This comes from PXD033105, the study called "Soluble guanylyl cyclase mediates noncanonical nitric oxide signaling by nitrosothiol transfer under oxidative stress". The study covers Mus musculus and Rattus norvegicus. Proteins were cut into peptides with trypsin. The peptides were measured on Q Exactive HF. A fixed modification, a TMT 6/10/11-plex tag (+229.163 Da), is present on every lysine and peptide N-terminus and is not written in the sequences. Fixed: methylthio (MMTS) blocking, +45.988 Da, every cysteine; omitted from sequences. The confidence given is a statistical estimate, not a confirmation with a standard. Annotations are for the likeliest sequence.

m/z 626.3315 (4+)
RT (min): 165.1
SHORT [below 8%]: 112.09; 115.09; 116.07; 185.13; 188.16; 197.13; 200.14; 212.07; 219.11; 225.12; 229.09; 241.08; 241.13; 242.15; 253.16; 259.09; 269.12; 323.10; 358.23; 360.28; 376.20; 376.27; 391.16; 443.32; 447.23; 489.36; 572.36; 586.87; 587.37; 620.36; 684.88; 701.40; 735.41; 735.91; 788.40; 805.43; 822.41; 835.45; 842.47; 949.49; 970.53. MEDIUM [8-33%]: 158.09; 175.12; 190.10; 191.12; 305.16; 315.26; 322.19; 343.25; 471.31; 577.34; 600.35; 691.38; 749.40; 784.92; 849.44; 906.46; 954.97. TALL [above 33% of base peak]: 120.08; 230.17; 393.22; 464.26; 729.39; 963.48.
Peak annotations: y1 (175.12), y2 (322.19), y3 (393.22), y4 (464.26), y5 (577.34), y6 (691.38), y7 (805.43), b1 (343.25), b2 (471.31), b3 (600.35), b4 (729.39), b5 (842.47), b6 (970.53), b8++ (620.36), b9++ (684.88), b10++ (749.40), b11++ (784.92), b12++ (849.44), b13++ (906.46), b14++ (963.48), y1-NH3 (158.09), y2-NH3 (305.16), y3-NH3 (376.20), y4-NH3 (447.23), y7-NH3 (788.40), y14-NH3++ (822.41), b14-NH3++ (954.97), a1 (315.26), a2 (443.32), a3 (572.36), a4 (701.40), internal LA (185.13), internal AF-CO (191.12), internal AF (219.11), internal NN (229.09), internal EE-H2O (241.08), internal IQ (242.15), internal EE (259.09), immonium R-NH3 (112.09), immonium F (120.08), intact tag (230.17)
Assignment: LQEEIQLREEAENNLAAFR (prob. 99%)
Formula: C105[13C]4H177N30[15N]O36
Precursor error: -4.3 ppm
Intensity explained: 86%
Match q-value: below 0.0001
Precursor neutral mass: 2501.297 Da